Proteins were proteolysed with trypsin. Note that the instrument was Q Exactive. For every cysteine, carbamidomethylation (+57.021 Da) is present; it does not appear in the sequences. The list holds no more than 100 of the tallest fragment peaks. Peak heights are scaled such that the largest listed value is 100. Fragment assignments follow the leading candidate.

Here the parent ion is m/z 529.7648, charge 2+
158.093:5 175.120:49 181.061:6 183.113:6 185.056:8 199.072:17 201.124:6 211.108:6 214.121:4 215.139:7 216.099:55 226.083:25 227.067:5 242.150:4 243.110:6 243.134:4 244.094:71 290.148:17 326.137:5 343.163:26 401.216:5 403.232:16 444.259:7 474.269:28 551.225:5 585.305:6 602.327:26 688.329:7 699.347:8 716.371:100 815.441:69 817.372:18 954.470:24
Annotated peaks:
y1-NH3	158.093
y1	175.120
internal VN	214.121
a2	216.099
b2-H2O	226.083
b2-NH3	227.067
internal NQ	243.110
b2	244.094
y2	290.148
b3-NH3	326.137
b3	343.163
y3	403.232
y4	474.269
y5-NH3	585.305
y5	602.327
y6-NH3	699.347
y6	716.371
y7	815.441
Best hit: NEVNQAIDR
Chance of being right: 99%
Modifications: none | Elemental formula: C42H71N15O17 | Mass error: -0.2 ppm | Share of listed intensity explained: 80% | Bonds covered: 7 of 8 | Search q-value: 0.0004